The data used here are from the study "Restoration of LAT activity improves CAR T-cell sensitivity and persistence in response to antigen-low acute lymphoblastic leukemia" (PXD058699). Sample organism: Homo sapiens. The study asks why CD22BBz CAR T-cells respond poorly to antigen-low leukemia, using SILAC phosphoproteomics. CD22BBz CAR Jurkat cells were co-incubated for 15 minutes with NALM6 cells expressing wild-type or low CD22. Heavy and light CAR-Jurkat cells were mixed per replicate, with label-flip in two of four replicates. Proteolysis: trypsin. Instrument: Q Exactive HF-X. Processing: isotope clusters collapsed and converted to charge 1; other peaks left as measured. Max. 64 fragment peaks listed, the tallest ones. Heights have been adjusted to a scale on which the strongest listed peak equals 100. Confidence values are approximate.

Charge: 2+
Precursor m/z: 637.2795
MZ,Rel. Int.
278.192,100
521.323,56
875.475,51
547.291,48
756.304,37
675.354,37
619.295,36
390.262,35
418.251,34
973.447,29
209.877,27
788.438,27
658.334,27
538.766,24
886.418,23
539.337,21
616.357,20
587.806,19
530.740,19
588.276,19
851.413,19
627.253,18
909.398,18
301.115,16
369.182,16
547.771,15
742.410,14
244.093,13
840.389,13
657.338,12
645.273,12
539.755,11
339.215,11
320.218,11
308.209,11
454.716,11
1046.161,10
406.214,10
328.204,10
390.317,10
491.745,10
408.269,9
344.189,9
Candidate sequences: {"GGGESLQEAS[+79.9663]PR[+6.0201]": "secure"}
Modifications: phosphorylation on S10 and a heavy SILAC label on R12
Formula: C41[13C]6H79N16O23P
Calculated monoisotopic mass: 1272.5443 Da
Precursor mass error: +0.1 ppm
Backbone bonds with an ion: 4 of 11
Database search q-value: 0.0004
Protein match: Isoform 5 of RNA-binding protein 10 (RBM10, P98175-5)
Location: 21-32
Protein's organism: Homo sapiens
Measured neutral mass: 1272.544 Da
Peak identities:
* 278.192 = y2+
* 875.475 = y8-H3PO4+
* 547.291 = y5-H3PO4+
* 756.304 = y6-NH3+
* 675.354 = y6-H3PO4+
* 418.251 = y4-H3PO4+
* 973.447 = y8+
* 788.438 = y7-H3PO4+
* 886.418 = y7+
* 301.115 = b4+
* 244.093 = int. GGE
* 645.273 = y5+